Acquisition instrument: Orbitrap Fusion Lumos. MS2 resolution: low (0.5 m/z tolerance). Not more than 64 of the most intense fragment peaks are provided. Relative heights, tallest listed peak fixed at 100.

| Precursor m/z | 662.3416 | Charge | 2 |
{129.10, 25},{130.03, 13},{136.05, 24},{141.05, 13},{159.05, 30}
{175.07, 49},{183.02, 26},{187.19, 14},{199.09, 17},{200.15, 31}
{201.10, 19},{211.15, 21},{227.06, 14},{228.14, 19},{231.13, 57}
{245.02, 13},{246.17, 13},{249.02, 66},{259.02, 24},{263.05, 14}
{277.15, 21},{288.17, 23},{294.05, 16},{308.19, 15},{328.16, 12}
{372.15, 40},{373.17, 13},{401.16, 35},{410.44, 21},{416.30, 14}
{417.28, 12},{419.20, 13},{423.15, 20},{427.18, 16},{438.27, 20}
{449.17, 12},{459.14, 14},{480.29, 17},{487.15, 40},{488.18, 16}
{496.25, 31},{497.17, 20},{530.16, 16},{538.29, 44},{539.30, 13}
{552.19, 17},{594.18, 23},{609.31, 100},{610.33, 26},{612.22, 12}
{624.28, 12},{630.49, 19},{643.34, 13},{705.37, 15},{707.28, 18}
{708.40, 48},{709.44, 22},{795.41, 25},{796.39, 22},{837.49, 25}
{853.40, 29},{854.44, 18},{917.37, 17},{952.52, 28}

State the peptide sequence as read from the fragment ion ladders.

Precursor m/z = 662.3416, charge = 2+, neutral mass = 1322.669 Da.

y ladder, starting at 19.018 for water plus a proton, read from the C-terminus:
y1 175.07: +156.05 = R
y2 288.17: +113.10 = L/I
y3 401.16: +112.99 = L/I
y4 538.29: +137.13 = H
y5 609.31: +71.02 = A
y6 708.40: +99.09 = V
y7 837.49: +129.09 = E
y8 952.52: +115.03 = D
Last y ion to whole peptide (MH+): 371.16 = an unresolved gap

Series: b; read from: N-terminus; start: a proton (1.007):
b(n) 372.15: +371.14 = an unresolved gap
b(n) 487.15: +115.00 = D

Sequence with mass gaps: {371.14}DEVAHLLR. Any L could be I.

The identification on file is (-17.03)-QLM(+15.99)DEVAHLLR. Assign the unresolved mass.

- (-17.03)-QLM(+15.99): calculated 371.151, observed 371.14
Peptide mass: 1322.665 Da (calculated).

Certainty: 99%
Assignments:
* 175.07 = y1
* 288.17 = y2
* 401.16 = y3
* 538.29 = y4
* 609.31 = y5
* 708.40 = y6
* 837.49 = y7
* 419.20 = y7^2
* 952.52 = y8
* 372.15 = b3
* 487.15 = b4
* 459.14 = a4
* 373.17 = b3 M+1
* 488.18 = b4 M+1
* 539.30 = y4 M+1
* 610.33 = y5 M+1
* 709.44 = y6 M+1